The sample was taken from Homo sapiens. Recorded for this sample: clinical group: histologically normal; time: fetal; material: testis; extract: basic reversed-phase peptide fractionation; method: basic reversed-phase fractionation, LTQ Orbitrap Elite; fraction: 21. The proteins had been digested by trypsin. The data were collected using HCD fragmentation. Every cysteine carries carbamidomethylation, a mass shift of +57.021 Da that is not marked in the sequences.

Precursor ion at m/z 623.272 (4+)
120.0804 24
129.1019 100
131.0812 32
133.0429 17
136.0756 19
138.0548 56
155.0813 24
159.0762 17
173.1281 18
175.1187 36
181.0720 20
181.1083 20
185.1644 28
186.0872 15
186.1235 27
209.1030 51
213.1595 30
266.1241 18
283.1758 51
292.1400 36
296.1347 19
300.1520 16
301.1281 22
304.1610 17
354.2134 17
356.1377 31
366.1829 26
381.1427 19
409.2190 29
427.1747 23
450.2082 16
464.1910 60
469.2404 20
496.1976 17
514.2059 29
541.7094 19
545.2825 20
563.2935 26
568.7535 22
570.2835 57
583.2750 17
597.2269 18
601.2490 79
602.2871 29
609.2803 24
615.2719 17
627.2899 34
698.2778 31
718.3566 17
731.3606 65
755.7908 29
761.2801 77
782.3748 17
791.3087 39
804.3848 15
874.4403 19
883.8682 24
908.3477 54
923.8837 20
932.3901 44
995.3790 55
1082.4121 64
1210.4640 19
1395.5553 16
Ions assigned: 601.2490 = y4; 761.2801 = y5; 1082.4121 = y8; 464.1910 = y3; 995.3790 = y7; 908.3477 = y6; 283.1758 = int PGK; 209.1030 = int HA; 932.3901 = y16^2; 791.3087 = y13^2; 175.1187 = y1; 292.1400 = b3-CH4SO; 627.2899 = b6; 131.0812 = int AS-CO; 698.2778 = y11^2; 356.1377 = b3; 755.7908 = y12^2; 409.2190 = int HASL; 514.2059 = b5; 186.1235 = int GK; 563.2935 = b6-CH4SO; 609.2803 = b6-H2O; 120.0804 = immonium F; 155.0813 = b2-CH4SO; 883.8682 = y15^2; 427.1747 = b4; 568.7535 = y20^4; 301.1281 = y4^2; 181.1083 = int HA-CO; 469.2404 = int PGKAD; 923.8837 = y16-NH3^2; 541.7094 = y8^2; 296.1347 = int HAS; 1210.4640 = y9; 381.1427 = y5^2; 597.2269 = y9-NH3^2; 133.0429 = immonium C(cam); 496.1976 = b5-H2O; 354.2134 = int PGKA; 159.0762 = int AS; 304.1610 = y2; 1395.5553 = y11; 450.2082 = b5-CH4SO; 186.0872 = int GQ
Hits:
* AM(ox)HASLPGKADGQQSSFCHCER, 99%
PTMs: oxidation on M2
Formula: C100H156N34O35S3
Theoretical neutral mass: 2489.0634 Da
Explained intensity: 69%
From protein: Sterol regulatory element-binding protein 2 (SREBF2, Q12772)
Residues: 926-947